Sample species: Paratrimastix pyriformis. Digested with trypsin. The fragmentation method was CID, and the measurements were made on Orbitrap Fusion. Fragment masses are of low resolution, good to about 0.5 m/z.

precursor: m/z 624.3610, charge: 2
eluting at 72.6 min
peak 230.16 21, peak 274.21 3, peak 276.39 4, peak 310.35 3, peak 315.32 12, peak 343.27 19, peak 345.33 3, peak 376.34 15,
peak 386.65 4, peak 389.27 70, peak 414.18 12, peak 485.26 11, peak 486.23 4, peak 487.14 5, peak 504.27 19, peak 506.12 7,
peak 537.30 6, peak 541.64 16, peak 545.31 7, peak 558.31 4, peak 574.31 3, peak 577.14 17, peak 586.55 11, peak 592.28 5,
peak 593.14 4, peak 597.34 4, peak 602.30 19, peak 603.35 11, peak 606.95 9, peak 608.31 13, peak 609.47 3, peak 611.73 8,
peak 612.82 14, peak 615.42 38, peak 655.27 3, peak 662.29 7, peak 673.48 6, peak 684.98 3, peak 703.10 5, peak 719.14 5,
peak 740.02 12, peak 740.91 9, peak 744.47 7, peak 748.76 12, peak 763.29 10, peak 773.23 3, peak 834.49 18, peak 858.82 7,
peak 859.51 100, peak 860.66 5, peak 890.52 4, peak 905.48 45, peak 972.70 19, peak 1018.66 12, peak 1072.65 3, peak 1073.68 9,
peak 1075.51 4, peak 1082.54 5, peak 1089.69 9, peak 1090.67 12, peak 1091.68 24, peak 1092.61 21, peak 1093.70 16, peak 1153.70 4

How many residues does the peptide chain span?
Length: 10 residues.

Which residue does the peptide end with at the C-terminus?
Arginine, written R.

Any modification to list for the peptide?
Yes, namely a TMT 6/10/11-plex tag on the N-terminus.

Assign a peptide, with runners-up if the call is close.
#1 (tmt)-LAATSADLTR 99%

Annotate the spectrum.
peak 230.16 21 [n/a], peak 274.21 3 [n/a], peak 276.39 4 [n/a], peak 310.35 3 [n/a], peak 315.32 12 [a1], peak 343.27 19 [b1], peak 345.33 3 [n/a], peak 376.34 15 [n/a],
peak 386.65 4 [n/a], peak 389.27 70 [y3], peak 414.18 12 [b2], peak 485.26 11 [b3], peak 486.23 4 [n/a], peak 487.14 5 [n/a], peak 504.27 19 [y4], peak 506.12 7 [n/a],
peak 537.30 6 [n/a], peak 541.64 16 [n/a], peak 545.31 7 [n/a], peak 558.31 4 [n/a], peak 574.31 3 [n/a], peak 577.14 17 [n/a], peak 586.55 11 [n/a], peak 592.28 5 [n/a],
peak 593.14 4 [n/a], peak 597.34 4 [n/a], peak 602.30 19 [n/a], peak 603.35 11 [n/a], peak 606.95 9 [n/a], peak 608.31 13 [n/a], peak 609.47 3 [n/a], peak 611.73 8 [n/a],
peak 612.82 14 [n/a], peak 615.42 38 [precursor-H2O++], peak 655.27 3 [n/a], peak 662.29 7 [y6], peak 673.48 6 [b5], peak 684.98 3 [n/a], peak 703.10 5 [n/a], peak 719.14 5 [n/a],
peak 740.02 12 [n/a], peak 740.91 9 [n/a], peak 744.47 7 [b6], peak 748.76 12 [n/a], peak 763.29 10 [y7], peak 773.23 3 [n/a], peak 834.49 18 [y8], peak 858.82 7 [n/a],
peak 859.51 100 [b7], peak 860.66 5 [b7 M+1], peak 890.52 4 [n/a], peak 905.48 45 [y9], peak 972.70 19 [b8], peak 1018.66 12 [n/a], peak 1072.65 3 [n/a], peak 1073.68 9 [b9],
peak 1075.51 4 [n/a], peak 1082.54 5 [n/a], peak 1089.69 9 [n/a], peak 1090.67 12 [n/a], peak 1091.68 24 [n/a], peak 1092.61 21 [n/a], peak 1093.70 16 [n/a], peak 1153.70 4 [n/a]